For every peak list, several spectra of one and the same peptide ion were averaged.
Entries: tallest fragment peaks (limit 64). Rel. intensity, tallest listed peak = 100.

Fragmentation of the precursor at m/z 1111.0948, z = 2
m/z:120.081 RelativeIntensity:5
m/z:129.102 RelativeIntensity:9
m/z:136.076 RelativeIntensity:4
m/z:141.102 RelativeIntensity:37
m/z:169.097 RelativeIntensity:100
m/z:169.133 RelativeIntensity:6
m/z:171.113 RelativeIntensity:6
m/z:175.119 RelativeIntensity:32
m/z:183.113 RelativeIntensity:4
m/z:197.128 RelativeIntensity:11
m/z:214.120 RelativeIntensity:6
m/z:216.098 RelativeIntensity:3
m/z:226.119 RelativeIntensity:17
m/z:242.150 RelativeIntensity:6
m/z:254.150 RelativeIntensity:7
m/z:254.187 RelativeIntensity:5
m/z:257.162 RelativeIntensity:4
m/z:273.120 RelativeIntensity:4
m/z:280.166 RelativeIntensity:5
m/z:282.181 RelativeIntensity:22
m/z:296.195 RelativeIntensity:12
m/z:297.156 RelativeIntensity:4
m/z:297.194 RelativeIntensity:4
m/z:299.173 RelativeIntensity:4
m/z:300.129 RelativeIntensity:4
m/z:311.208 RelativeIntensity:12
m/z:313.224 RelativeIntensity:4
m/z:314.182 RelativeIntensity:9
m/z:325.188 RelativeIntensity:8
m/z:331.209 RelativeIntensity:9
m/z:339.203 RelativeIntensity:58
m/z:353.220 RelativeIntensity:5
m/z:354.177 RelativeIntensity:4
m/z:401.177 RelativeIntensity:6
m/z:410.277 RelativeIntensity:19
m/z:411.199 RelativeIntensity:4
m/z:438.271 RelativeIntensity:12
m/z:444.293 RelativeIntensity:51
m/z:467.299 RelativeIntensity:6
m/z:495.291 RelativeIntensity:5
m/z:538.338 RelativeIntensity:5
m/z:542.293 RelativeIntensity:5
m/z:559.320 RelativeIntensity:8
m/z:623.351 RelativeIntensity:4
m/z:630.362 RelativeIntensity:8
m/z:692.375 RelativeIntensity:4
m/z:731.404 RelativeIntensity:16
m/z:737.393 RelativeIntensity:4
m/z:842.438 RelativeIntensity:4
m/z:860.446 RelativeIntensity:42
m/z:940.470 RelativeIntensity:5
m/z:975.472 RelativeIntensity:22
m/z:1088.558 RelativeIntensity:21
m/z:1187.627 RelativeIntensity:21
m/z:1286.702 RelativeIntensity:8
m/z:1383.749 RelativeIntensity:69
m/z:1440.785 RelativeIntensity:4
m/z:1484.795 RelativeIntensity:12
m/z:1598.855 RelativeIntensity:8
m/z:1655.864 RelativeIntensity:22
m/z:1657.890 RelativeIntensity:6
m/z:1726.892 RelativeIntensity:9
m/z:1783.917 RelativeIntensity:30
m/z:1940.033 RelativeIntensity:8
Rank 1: PAIGVGAGNTPVVIDETADIK(+27.99)R, confident, 99%
Formula: C96H161N27O33
Theoretical neutral mass: 2220.1750 Da
Matched intensity: 85%
Cleavages seen: 20 of 21
Protein match: Bifunctional aldehyde-alcohol dehydrogenase AdhE (adhE, P0A9Q7)
Protein's organism: Escherichia coli
Residues whose order the peaks leave open: P1-A2
Assigned peaks: 175.119 y1 | 331.209 y2 | 444.293 y3 | 559.320 y4 | 630.362 y5 | 731.404 y6 | 860.446 y7 | 975.472 y8 | 1088.558 y9 | 1187.627 y10 | 1286.702 y11 | 1383.749 y12 | 692.375 y12^2 | 1484.795 y13 | 1655.864 y15 | 1726.892 y16 | 1783.917 y17 | 169.097 b2 | 282.181 b3 | 339.203 b4 | 438.271 b5 | 495.291 b6 | 623.351 b8 | 737.393 b9 | 314.182 y2-NH3 | 542.293 y4-NH3 | 842.438 y7-H2O | 141.102 a2 | 254.187 a3 | 311.208 a4 | 410.277 a5 | 467.299 a6 | 169.133 int PV-CO | 171.113 int IG | 197.128 int PV | 214.120 int GVG | 216.098 int NT | 242.150 int AIG | 273.120 int GNT | 296.195 int PVV | 300.129 int GAGN | 297.194 int PVV+i

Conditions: Derived from Escherichia coli. Fragmentation: HCD.